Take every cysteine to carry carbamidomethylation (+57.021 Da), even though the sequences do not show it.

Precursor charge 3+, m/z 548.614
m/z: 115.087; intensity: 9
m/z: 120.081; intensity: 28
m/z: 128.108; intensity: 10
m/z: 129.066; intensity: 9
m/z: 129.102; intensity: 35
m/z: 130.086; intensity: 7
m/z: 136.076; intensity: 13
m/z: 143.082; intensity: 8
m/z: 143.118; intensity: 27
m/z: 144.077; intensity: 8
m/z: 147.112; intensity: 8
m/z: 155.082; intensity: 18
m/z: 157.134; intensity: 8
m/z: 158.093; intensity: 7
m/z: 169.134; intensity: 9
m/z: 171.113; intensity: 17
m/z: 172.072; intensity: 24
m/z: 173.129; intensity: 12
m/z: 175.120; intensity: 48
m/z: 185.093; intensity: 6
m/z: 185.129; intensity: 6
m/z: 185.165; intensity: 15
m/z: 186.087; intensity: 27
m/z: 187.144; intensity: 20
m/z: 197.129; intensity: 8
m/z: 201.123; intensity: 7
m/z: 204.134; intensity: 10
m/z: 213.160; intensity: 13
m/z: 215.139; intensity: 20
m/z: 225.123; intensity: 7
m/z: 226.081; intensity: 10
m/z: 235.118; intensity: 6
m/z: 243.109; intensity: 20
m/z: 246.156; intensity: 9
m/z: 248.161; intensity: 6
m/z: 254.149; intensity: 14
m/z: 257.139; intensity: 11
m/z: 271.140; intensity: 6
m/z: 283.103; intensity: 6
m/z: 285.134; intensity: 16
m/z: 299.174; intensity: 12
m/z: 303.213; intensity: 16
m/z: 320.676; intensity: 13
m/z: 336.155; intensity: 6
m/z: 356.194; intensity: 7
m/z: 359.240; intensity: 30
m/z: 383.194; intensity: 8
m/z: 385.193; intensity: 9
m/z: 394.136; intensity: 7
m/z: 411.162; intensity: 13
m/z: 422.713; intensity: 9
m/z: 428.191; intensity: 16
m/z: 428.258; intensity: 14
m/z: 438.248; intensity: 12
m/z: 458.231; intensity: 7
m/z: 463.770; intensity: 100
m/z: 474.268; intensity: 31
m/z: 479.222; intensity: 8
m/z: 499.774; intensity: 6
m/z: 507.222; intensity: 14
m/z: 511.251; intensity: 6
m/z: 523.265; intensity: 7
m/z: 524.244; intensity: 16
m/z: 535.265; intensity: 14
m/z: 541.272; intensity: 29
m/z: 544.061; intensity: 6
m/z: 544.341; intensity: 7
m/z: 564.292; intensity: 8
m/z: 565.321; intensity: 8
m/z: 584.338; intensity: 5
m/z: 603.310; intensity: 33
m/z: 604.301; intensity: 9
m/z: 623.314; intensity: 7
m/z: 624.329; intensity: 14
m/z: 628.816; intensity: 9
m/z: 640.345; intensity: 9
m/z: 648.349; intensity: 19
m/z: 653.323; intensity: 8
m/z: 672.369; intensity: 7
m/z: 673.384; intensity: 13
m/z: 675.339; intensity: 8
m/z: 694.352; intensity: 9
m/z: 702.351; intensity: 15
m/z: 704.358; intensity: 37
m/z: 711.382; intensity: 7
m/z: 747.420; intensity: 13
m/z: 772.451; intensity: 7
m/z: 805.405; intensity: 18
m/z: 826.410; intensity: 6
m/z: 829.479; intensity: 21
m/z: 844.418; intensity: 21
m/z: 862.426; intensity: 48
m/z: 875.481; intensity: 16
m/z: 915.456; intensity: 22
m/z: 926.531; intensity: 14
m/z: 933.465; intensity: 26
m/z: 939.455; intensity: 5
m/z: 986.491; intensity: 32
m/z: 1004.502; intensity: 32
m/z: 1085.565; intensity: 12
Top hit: NGAGQIVAAGTTEDLAR
P(correct): 90%
Alternatives: none in contention
Calculated mass: 1642.8275 Da; Matched intensity: 51%; Bonds covered: 14 of 16; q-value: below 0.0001; Protein match: [acyl-carrier-protein] S-malonyltransferase (FRAAL5668, Q0RE14); Species: Frankia alni
Peak assignments: 175.120 (y1), 862.426 (y8), 704.358 (y6), 603.310 (y5), 986.491 (y10-H2O), 1004.502 (y10), 474.268 (y4), 359.240 (y3), 541.272 (b6), 186.087 (int. GQ), 143.118 (int. VA-CO), 933.465 (y9), 172.072 (b2), 915.456 (y9-H2O), 844.418 (y8-H2O), 243.109 (b3), 805.405 (y7), 171.113 (int. VA), 524.244 (b6-NH3), 428.191 (b5), 185.165 (int. IV-CO), 411.162 (b5-NH3), 213.160 (int. IV), 299.174 (int. GQI), 1085.565 (y11-H2O), 226.081 (b3-NH3), 422.713 (y8-H2O++), 115.087 (int. AA-CO), 694.352 (b8-NH3), 246.156 (y2), 640.345 (b7), 129.066 (int. GA), 144.077 (a2), 143.082 (int. AA), 157.134 (int. LA-CO), 711.382 (b8), 158.093 (y1-NH3), 623.314 (b7-NH3), 458.231 (y9-H2O++), 523.265 (b6-H2O), 283.103 (b4-NH3), 185.129 (int. LA)

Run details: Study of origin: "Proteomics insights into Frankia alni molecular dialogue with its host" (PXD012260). The specimen is from Frankia alni ACN14a. Proteomic profiling of the nitrogen-fixing actinobacterium Frankia alni ACN14a to define proteins involved in its molecular dialogue with its actinorhizal plant host. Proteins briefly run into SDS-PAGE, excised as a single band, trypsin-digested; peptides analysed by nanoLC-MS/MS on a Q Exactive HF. The sample: strain: ACN14a. Digestion: trypsin.